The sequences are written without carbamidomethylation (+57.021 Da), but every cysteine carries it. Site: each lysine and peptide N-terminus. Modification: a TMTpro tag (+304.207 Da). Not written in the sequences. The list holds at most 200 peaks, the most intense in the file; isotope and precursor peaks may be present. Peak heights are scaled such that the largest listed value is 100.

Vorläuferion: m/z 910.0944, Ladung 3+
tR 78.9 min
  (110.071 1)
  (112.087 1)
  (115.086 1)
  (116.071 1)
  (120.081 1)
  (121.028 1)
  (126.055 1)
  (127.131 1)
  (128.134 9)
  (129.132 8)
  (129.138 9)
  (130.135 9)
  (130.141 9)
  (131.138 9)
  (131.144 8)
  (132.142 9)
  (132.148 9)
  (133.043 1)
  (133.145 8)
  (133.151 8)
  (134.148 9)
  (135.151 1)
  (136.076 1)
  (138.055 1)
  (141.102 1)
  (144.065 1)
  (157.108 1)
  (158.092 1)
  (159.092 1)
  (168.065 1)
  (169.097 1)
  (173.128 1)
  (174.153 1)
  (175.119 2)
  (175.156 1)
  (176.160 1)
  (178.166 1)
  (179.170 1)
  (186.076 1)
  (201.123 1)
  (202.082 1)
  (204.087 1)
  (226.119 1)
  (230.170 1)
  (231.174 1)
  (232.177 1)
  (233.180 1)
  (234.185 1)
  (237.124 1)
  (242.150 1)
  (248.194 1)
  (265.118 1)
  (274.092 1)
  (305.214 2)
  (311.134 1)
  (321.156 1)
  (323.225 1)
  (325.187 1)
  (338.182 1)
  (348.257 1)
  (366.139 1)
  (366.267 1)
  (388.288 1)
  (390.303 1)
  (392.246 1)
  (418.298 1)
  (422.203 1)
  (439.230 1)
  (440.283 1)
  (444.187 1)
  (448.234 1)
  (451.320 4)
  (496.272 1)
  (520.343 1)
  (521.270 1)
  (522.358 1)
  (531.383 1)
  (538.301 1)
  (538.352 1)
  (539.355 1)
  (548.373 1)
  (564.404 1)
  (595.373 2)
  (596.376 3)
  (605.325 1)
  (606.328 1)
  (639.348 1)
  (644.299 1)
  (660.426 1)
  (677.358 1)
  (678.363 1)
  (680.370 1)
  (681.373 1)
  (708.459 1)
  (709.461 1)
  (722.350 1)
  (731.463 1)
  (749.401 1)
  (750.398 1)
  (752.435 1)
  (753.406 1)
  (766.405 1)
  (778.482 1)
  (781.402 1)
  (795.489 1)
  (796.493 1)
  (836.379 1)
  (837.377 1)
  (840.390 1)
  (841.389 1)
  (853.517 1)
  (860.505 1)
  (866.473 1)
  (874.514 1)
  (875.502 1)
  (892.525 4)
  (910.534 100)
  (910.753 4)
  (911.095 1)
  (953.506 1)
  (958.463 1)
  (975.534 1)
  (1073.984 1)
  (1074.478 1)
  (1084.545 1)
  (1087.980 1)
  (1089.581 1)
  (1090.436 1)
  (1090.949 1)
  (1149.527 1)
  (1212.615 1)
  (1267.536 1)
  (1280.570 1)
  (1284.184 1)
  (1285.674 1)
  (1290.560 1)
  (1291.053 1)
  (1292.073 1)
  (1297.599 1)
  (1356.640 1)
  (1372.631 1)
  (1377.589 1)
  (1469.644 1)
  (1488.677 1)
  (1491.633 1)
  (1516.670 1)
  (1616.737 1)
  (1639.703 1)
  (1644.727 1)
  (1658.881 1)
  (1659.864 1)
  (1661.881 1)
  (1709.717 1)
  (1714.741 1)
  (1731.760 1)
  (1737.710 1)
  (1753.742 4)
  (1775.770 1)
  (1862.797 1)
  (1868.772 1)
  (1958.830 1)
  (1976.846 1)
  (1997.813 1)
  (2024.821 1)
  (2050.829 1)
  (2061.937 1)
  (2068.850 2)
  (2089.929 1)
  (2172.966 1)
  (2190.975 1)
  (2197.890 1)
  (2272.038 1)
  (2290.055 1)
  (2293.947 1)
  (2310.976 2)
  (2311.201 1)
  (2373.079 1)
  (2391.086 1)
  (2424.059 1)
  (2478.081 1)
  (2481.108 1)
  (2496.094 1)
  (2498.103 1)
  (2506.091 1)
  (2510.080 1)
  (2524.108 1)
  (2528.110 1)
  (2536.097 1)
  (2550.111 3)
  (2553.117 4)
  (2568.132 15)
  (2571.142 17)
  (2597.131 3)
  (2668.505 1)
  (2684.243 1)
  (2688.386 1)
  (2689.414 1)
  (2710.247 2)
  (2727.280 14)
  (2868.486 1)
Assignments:
  175.119 y1
  338.182 y2
  439.230 y3
  538.301 y4
  639.348 y5
  752.435 y6
  866.473 y7
  953.506 y8
  1084.545 y9
  1372.631 y11
  1731.760 y14
  1868.772 y15
  1997.813 y16
  2068.850 y17
  2197.890 y18
  2310.976 y19
  418.298 b1
  531.383 b2
  660.426 b3
  731.463 b4
  860.505 b5
  1356.640 b9
  1516.670 b10
  1644.727 b11
  1775.770 b12
  1862.797 b13
  1976.846 b14
  2089.929 b15
  2190.975 b16
  2290.055 b17
  2391.086 b18
  157.108 y1-H2O
  158.092 y1-NH3
  321.156 y2-NH3
  422.203 y3-NH3
  521.270 y4-NH3
  1469.644 y12-NH3
  1714.741 y14-NH3
  2050.829 y17-H2O
  1090.436 y18-H2O^2
  2293.947 y19-NH3
  1958.830 b14-H2O
  2172.966 b16-H2O
  2272.038 b17-H2O
  2373.079 b18-H2O
  390.303 a1
  1488.677 a10
  1616.737 a11
  2061.937 a15
  112.087 imm R-NH3
  133.043 imm C(cam)
  136.076 imm Y
  305.214 whole tag
  127.131 reporter ion
  128.134 reporter ion
  129.132 reporter ion
  129.138 reporter ion
  130.135 reporter ion
  130.141 reporter ion
  131.138 reporter ion
  131.144 reporter ion
  132.142 reporter ion
  132.148 reporter ion
  133.145 reporter ion
  133.151 reporter ion
  134.148 reporter ion
  135.151 reporter ion
Candidate sequences:
#1 LIEAEDNMNCQMSNITVTYR, carrying a sodium ion in place of a proton (+21.982 Da) at an undetermined site, probability 90%
Neutral mass: 2727.261 Da

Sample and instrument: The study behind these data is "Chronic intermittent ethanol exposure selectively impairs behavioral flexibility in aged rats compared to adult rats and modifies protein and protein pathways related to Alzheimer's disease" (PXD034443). Taxon: Rattus norvegicus. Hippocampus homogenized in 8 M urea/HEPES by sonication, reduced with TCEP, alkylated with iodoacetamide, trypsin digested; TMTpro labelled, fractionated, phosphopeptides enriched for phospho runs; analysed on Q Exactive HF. Sample details: material: hippocampus; time: aged (70 weeks old at start); tmt mix: ethanol gavage and water gavage rats; fraction: 20. The proteins were cleaved with trypsin. Acquisition instrument: Q Exactive HF.